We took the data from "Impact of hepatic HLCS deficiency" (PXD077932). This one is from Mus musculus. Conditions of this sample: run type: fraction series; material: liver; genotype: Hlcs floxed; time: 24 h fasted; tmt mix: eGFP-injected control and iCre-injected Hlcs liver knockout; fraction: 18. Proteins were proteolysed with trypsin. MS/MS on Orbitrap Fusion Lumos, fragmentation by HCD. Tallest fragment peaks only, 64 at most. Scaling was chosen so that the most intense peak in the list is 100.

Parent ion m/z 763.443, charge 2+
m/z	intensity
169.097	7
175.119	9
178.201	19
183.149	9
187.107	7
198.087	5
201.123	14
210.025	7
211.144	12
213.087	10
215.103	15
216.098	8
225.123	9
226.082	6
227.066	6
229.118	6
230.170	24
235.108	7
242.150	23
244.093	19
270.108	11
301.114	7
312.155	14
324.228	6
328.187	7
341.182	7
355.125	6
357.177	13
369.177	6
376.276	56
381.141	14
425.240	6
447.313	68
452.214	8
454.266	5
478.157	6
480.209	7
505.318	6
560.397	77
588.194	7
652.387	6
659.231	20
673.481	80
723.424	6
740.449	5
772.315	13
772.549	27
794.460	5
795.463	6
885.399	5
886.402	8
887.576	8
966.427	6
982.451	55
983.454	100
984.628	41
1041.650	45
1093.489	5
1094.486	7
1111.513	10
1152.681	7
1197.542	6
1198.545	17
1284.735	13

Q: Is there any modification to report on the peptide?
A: Yes, namely a TMT 6/10/11-plex tag on K12.

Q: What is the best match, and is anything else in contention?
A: LQDQGPDVLLAK(+229.16)
Reliability: 99%
Also possible: n/a

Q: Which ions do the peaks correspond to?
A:
mz,ion
187.107,int(DV-CO)
213.087,int(PD)
215.103,int(DV)
216.098,int(QD-CO)
225.123,b2-NH3
230.170,intact tag
242.150,b2
244.093,int(QD)
270.108,int(GPD)
301.114,int(DQG)
312.155,int(PDV)
328.187,int(DVL)
357.177,b3
369.177,int(GPDV)
376.276,y1
425.240,int(PDVL)
447.313,y2
560.397,y3
673.481,y4
772.549,y5
887.576,y6
984.628,y7
1041.650,y8
1152.681,y9-NH3
1284.735,y10